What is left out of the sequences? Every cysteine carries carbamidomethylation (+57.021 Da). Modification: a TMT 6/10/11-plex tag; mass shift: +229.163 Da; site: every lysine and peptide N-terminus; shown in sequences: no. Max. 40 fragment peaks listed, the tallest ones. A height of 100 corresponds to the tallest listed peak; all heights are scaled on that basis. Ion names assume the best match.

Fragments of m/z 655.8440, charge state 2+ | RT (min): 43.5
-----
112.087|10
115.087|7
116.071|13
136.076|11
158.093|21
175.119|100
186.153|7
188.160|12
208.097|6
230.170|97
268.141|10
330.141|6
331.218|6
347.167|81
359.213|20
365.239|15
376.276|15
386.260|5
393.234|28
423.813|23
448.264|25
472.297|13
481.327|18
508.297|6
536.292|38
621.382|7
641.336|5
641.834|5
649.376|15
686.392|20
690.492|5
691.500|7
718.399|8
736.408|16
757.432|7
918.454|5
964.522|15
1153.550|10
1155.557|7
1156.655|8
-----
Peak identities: 175.119 [y1 +R], 347.167 [y3 +GD], 918.454 [y8], 393.234 [b1 +Y], 536.292 [b2 +E[Methyl]], 649.376 [b3 +I], 736.408 [b4 +S], 964.522 [b6 +ID], 158.093 [y1-NH3], 330.141 [y3-NH3], 718.399 [b4-H2O], 365.239 [a1], 508.297 [a2], 621.382 [a3], 112.087 [imm(R-NH3)], 136.076 [imm(Y)], 230.170 [whole tag]
First choice: YE[Methyl]ISIDGDR [0.90]
Mods: methylation on E2; Elemental formula: C54[13C]4H92N13[15N]O20; Matched intensity: 65%; Source protein: Titin (Ttn, A2ASS6); Species: Mus musculus; Observed mass: 1309.673 Da

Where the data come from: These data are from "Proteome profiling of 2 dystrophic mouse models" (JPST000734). The origin of the sample is Mus musculus. Sample details: strain: C57BL/6 background; material: tibialis anterior muscle; health: mixed: healthy and Duchenne muscular dystrophy models; time: 16 weeks of age; multiplexed genotypes: wild type, mdx, mdx52 (3 mice each); fraction: IEF fraction 28. Peptides were produced with trypsin as the protease. Setup: Q Exactive, HCD.